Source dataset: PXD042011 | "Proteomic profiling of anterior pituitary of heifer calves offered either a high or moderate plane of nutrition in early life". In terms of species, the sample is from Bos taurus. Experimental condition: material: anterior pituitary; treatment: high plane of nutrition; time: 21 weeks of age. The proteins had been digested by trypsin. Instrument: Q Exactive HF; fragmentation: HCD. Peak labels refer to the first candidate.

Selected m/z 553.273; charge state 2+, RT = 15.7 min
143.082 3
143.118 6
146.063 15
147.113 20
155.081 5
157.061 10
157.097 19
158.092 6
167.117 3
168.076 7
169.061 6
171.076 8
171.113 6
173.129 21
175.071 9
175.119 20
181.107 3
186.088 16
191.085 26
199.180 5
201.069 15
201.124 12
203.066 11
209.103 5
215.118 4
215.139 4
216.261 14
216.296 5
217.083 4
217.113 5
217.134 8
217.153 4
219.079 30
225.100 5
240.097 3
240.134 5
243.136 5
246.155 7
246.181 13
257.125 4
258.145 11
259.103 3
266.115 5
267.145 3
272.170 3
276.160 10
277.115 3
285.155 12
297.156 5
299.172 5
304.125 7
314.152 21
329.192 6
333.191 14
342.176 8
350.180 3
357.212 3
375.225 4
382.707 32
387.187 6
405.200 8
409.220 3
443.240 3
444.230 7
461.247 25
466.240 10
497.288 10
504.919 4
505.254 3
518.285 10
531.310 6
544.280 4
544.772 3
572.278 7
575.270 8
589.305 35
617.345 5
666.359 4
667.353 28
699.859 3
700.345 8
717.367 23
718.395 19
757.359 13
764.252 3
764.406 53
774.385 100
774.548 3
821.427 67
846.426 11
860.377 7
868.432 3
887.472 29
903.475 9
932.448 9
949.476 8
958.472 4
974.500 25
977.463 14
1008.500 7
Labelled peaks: 175.119 (y1 +R); 246.155 (y2 +A); 333.191 (y3 +S); 461.247 (y4 +Q); 589.305 (y5 +Q); 717.367 (y6 +Q); 774.385 (y7 +G); 887.472 (y8 +L); 974.500 (y9 +S); 219.079 (b2 +MS); 158.092 (y1-NH3); 443.240 (y4-H2O); 572.278 (y5-NH3); 700.345 (y6-NH3); 350.180 (y6-H2O++); 757.359 (y7-NH3); 201.069 (b2-H2O); 314.152 (b3-H2O); 191.085 (a2); 240.134 (int(SLG-H2O)); 258.145 (int(SLG)); 299.172 (int(LGQ))
What it could be: {"MSLGQQQSAR": "99%"}
Mods: none
Share of listed intensity explained: 38%
Protein match: LIM and cysteine-rich domains protein 1 (LMCD1, Q17QE2)
Taxon: Bos taurus
Order not fixed by the main ion series: none